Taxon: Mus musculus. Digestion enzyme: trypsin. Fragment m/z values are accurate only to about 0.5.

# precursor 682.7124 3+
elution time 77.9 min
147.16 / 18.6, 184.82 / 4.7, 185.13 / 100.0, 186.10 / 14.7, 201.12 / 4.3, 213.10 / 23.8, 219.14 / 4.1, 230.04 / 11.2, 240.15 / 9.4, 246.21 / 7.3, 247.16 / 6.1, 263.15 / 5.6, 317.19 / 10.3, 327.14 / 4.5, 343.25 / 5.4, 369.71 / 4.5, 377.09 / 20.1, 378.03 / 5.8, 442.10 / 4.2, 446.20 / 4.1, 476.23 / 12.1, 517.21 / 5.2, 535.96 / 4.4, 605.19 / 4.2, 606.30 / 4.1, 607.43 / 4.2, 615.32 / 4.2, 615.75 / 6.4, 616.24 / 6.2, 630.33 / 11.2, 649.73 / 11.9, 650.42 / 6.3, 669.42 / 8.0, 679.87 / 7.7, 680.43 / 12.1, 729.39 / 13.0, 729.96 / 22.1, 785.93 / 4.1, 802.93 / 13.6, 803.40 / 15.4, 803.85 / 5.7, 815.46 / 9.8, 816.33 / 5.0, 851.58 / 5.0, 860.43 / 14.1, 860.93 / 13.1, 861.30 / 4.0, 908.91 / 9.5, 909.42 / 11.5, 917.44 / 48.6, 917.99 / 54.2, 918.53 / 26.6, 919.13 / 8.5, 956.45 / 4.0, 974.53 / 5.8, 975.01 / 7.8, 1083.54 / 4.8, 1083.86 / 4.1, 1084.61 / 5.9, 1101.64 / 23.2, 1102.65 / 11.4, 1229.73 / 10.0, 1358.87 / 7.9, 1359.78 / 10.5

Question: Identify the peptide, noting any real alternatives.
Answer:
1. VINDFVEKGTQGKIAEAVK, 99%

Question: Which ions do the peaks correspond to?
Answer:
147.16	y1
185.13	a2
213.10	b2
246.21	y2
317.19	y3
327.14	b3
442.10	b4
446.20	y4
517.21	y5
615.32	y12^2+
616.24	b11^2+
630.33	y6
649.73	y18^3+
679.87	y13^2+
729.39	y14^2+
803.40	y15^2+
815.46	y8
816.33	y8 isotope
851.58	y16-H2O^2+
860.43	y16^2+
917.44	y17^2+
1084.61	y11-NH3
1101.64	y11
1102.65	y11 isotope
1229.73	y12
1358.87	y13

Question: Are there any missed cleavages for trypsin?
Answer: It contains 2, located after K8 and K13.